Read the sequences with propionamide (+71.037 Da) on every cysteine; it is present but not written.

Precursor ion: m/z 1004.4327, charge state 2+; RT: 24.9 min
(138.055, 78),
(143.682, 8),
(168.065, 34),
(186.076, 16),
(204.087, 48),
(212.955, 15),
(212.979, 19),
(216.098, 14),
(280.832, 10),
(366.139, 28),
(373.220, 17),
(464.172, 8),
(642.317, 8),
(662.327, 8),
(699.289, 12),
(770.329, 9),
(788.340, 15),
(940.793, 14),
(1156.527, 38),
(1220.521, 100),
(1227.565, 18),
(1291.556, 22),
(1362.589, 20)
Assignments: 216.098 = b2, 373.220 = y3, 642.317 = y6-CH4SO, 699.289 = b7-H2O, 770.329 = b8-H2O, 788.340 = b8, 1156.527 = y12-CH4SO, 1220.521 = y12, 1227.565 = y13-CH4SO, 1291.556 = y13, 1362.589 = y14
Top candidate: SQEATEAAPSSAGDM[Oxidation]ADTPR
Confidence: strong
Mods: oxidation on M15
Calculated mass: 2006.8487 Da
Error: +1.1 ppm
Intensity explained: 49%
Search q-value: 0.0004
Precursor neutral mass: 2006.851 Da
Order not fixed by the main ion series: S1-Q2, E3-E6, P9-D17, T18-R20

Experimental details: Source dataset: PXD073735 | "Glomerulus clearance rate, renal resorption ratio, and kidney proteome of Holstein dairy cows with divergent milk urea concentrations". Species sampled: Bos taurus. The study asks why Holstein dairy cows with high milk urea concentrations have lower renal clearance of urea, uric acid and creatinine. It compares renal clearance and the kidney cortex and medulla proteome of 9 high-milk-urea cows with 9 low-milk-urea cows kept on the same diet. Conditions of this sample: strain: German Holstein; material: kidney cortex and medulla; medium: total mixed ration, 15% crude protein. Enzyme: trypsin. Acquisition was done on Q Exactive HF.